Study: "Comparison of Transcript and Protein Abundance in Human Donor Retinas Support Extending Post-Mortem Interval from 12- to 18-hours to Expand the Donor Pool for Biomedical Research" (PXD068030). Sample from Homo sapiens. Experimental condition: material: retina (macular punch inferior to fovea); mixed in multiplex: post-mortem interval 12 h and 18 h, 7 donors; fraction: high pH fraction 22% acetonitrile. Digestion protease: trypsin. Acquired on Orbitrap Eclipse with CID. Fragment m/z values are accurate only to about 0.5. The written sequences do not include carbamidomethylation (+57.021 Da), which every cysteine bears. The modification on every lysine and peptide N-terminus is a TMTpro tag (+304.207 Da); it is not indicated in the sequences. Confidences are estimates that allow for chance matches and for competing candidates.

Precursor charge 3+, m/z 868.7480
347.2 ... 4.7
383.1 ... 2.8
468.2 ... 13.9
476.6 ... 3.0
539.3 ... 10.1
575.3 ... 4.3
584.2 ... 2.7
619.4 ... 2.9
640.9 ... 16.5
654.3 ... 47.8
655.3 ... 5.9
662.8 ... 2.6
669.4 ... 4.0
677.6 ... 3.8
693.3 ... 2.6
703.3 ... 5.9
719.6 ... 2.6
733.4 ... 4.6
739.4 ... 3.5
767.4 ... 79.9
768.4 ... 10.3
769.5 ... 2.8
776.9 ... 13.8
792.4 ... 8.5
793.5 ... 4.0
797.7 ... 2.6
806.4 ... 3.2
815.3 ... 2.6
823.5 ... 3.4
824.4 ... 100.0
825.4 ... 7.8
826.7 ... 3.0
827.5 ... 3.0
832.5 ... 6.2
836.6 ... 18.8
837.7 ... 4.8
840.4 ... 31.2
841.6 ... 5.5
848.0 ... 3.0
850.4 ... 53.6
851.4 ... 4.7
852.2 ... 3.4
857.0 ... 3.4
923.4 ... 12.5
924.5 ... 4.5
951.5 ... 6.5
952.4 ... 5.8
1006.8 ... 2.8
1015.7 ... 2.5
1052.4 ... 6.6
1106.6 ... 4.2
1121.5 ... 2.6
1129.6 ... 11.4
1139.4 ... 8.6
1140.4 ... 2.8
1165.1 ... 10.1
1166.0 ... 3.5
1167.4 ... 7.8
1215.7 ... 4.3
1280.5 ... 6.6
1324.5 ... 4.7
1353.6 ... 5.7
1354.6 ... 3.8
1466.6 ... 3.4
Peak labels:
y3: 347.2
y5: 575.3
y6: 703.3
y8: 923.4
y9: 1052.4
y10: 1139.4
y12: 1324.5
y12²⁺: 662.8
b3: 693.3
b4: 792.4
b7: 1167.4
b8: 1280.5
b8²⁺: 640.9
b10²⁺: 733.4
b11²⁺: 776.9
b14²⁺: 951.5
b17²⁺: 1129.6
b18²⁺: 1165.1
y12-H2O²⁺ or y12-NH3²⁺: 654.3
b4 isotope: 793.5
y8 isotope: 924.5
y10 isotope: 1140.4
Ranked matches: {"SWDVCSQLGQSEGYQDLATR": "confident"}
Theoretical neutral mass: 2603.2247 Da
Intensity explained: 31%
Backbone bonds with an ion: 11 of 19
Protein match: NBAS subunit of NRZ tethering complex (NBAS, A2RRP1)
Protein's organism: Homo sapiens
Neutral mass: 2603.222 Da